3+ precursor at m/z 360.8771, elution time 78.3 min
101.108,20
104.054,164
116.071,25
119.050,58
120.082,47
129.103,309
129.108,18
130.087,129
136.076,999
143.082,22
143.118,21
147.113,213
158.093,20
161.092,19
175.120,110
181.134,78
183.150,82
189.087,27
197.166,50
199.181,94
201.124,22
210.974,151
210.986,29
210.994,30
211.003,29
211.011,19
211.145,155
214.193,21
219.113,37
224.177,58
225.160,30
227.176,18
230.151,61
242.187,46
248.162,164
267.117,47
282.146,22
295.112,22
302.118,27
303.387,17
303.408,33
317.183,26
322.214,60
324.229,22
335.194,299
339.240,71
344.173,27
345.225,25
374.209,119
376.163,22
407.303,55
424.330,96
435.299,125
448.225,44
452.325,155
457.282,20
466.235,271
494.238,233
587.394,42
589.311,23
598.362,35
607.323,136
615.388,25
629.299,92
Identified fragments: 147.113 (y1 +K); 248.162 (y2 +T); 335.194 (y3 +S); 466.235 (y4 +M); 629.299 (y5 +Y); 242.187 (b2 +KL); 339.240 (b3 +P); 452.325 (b4 +L); 615.388 (b5 +Y); 129.103 (y1-H2O); 130.087 (y1-NH3); 230.151 (y2-H2O); 116.071 (y2-NH3++); 317.183 (y3-H2O); 448.225 (y4-H2O); 224.177 (b2-H2O); 225.160 (b2-NH3); 322.214 (b3-NH3); 435.299 (b4-NH3); 598.362 (b5-NH3); 101.108 (a1); 214.193 (a2); 424.330 (a4); 587.394 (a5); 161.092 (internal-ST-CO); 183.150 (internal-LP-CO); 189.087 (internal-ST); 211.145 (internal-LP); 267.117 (internal-YM-CO); 295.112 (internal-YM); 324.229 (internal-LPL); 374.209 (internal-PLY); 104.054 (immonium M); 136.076 (immonium Y)
Top hit: KLPLYMSTK, probability 99%
Mods: none | Molecular formula: C50H85N11O13S | Mass error: +4.2 ppm | Intensity explained: 73% | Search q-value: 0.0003 | Precursor neutral mass: 1079.609 Da | Order taken from the database: K1-L2

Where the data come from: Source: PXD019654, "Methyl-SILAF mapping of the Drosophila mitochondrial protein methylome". The biological material was derived from Drosophila melanogaster. Enzyme used for proteolysis: trypsin. Ions fragmented via HCD.